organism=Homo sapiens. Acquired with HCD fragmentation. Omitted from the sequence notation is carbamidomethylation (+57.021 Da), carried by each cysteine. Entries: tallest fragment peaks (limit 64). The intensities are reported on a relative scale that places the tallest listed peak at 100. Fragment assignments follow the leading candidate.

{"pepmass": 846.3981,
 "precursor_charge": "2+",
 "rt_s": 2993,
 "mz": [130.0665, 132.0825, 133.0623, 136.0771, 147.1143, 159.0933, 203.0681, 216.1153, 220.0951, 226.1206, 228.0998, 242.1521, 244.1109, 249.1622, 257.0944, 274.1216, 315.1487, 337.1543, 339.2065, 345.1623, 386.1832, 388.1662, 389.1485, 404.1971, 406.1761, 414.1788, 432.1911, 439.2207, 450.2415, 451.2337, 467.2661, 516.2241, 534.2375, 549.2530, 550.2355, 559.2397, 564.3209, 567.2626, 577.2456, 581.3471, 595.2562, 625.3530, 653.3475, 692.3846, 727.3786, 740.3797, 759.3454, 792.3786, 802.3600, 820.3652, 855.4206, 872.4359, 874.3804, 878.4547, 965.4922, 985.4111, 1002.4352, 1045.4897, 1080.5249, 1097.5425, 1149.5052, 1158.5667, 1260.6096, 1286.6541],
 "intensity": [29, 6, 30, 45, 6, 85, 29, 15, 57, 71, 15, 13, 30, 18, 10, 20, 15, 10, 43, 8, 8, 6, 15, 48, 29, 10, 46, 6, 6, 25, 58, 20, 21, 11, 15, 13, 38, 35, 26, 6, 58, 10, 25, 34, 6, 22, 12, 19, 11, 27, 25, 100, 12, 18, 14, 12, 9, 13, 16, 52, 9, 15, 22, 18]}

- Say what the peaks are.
  * 133.0623 = y1 +N
* 220.0951 = y2 +S
* 406.1761 = y3 +W
* 534.2375 = y4 +Q
* 872.4359 = y7 +PQI
* 1097.5425 = y9 +PQ
* 1260.6096 = y10 +Y
* 432.1911 = b4
* 595.2562 = b5 +Y
* 820.3652 = b7 +PQ
* 1045.4897 = b9 +PQ
* 1158.5667 = b10 +I
* 203.0681 = y2-NH3
* 388.1662 = y3-H2O
* 389.1485 = y3-NH3
* 516.2241 = y4-H2O
* 1080.5249 = y9-NH3
* 228.0998 = b3-H2O
* 414.1788 = b4-H2O
* 577.2456 = b5-H2O
* 802.3600 = b7-H2O
* 404.1971 = a4
* 567.2626 = a5
* 792.3786 = a7
* 216.1153 = int GW-CO
* 226.1206 = int PQ
* 242.1521 = int QI
* 244.1109 = int GW
* 274.1216 = int WS
* 315.1487 = int QW
* 339.2065 = int PQI
* 451.2337 = int PQPQ
* 467.2661 = int QPQI
* 564.3209 = int PQPQI
* 653.3475 = int PQIQW
* 740.3797 = int PQIQWS
* 136.0771 = Imm-Y
* 159.0933 = Imm-W

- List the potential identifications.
  STGWYPQPQIQWSN
Confidence: 0.99

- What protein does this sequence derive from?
  Butyrophilin subfamily 3 member A1 (BTN3A1, O00481), residues 168 to 181; it is shared, with other genes numbering 1.

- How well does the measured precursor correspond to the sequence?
  The theoretical m/z is 846.3943, which gives an error of +4.5 ppm.